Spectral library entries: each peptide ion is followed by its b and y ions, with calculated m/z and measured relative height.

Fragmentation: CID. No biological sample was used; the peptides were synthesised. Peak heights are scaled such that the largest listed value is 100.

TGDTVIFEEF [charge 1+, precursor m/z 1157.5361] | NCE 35
424.1714 2 y3+
474.2195 9 b5+
571.2399 10 y4+
587.3035 32 b6+
684.3239 18 y5+
734.3719 23 b7+
783.3923 3 y6+
863.4146 64 b8+
884.4400 3 y7+
992.4571 100 b9+
999.4670 2 y8+
1056.4884 2 y9+

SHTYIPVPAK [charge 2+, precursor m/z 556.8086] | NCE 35
218.1499 3 y2+
225.0982 76 b2+
315.2027 50 y3+
326.1459 28 b3+
399.7109 34 b7++
414.2711 2 y4+
444.7631 2 y8++
448.2372 2 b8++
483.7558 10 b9++
489.2092 9 b4+
511.3239 46 y5+
513.2925 20 y9++
602.2933 29 b5+
624.4079 18 y6+
699.3461 3 b6+
787.4713 56 y7+
798.4145 27 b7+
888.5189 100 y8+
895.4672 1 b8+
966.5043 9 b9+

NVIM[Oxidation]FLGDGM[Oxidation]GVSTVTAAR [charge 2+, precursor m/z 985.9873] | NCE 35
317.1932 3 y3+
327.2027 4 b3+
418.2408 35 y4+
431.2431 1 y9++
474.2381 7 b4+
517.3093 10 y5+
533.2715 3 y11++
590.7850 4 y12++
618.3569 19 y6+
619.2957 6 y13++
621.3065 17 b5+
705.3890 84 y7+
734.3906 32 b6+
749.3719 6 y15++
791.4120 7 b7+
804.4574 12 y8+
822.8896 11 y16++
861.4789 33 y9+
879.4317 39 y17++
906.4390 16 b8+
928.9659 42 y18++
963.4604 23 b9+
1008.5143 9 y10+
1065.5358 40 y11+
1110.4958 12 b10+
1167.5173 6 b11+
1180.5626 23 y12+
1237.5841 100 y13+
1266.5857 54 b12+
1350.6682 25 y14+
1353.6177 10 b13+
1454.6654 5 b14+
1497.7366 19 y15+
1553.7339 19 b15+
1644.7720 8 y16+
1654.7815 9 b16+
1725.8186 8 b17+
1757.8561 1 y17+
1796.8557 10 b18+

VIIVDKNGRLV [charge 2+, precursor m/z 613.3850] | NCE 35
213.1598 19 b2+
326.2438 19 b3+
343.7190 7 y6++
387.2714 4 y3+
391.7422 3 b7++
401.2325 17 y7++
425.3122 8 b4+
444.2929 12 y4+
450.7667 20 y8++
498.3035 29 b9++
507.3087 100 y9++
540.3392 30 b5+
554.8455 97 b10++
558.3358 32 y5+
563.8508 52 y10++
668.4341 4 b6+
686.4308 35 y6+
782.4771 4 b7+
801.4577 39 y7+
839.4985 2 b8+
900.5261 34 y8+
995.5997 2 b9+
1013.6102 22 y9+

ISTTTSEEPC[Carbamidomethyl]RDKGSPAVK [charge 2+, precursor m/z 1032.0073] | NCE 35
317.2183 2 y3+
403.2187 4 b4+
414.2711 45 y4+
479.2774 1 y9++
501.3031 8 y5+
504.2664 6 b5+
558.3246 33 y6+
559.2928 11 y10++
607.8192 3 y11++
686.4196 87 y7+
720.3410 5 b7+
736.8618 4 y13++
780.3777 10 y14++
801.4465 10 y8+
825.3754 9 b15++
830.9016 6 y15++
849.3836 9 b8+
881.4254 13 y16++
909.4203 3 b17++
931.9493 13 y17++
957.5476 5 y9+
958.9545 66 b18++
975.4653 8 y18++
1106.4670 2 b10+
1117.5782 2 y10+
1214.6310 82 y11+
1262.5681 4 b11+
1343.6736 27 y12+
1377.5951 100 b12+
1505.6901 50 b13+
1559.7483 8 y14+
1562.7115 7 b14+
1649.7435 31 b15+
1660.7959 2 y15+
1916.9019 2 b18+

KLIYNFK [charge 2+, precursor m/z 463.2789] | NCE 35
242.1863 5 b2+
294.1812 3 y2+
355.2704 5 b3+
408.2242 5 y3+
518.3337 2 b4+
571.2875 26 y4+
684.3715 84 y5+
779.4450 6 b6+
797.4556 100 y6+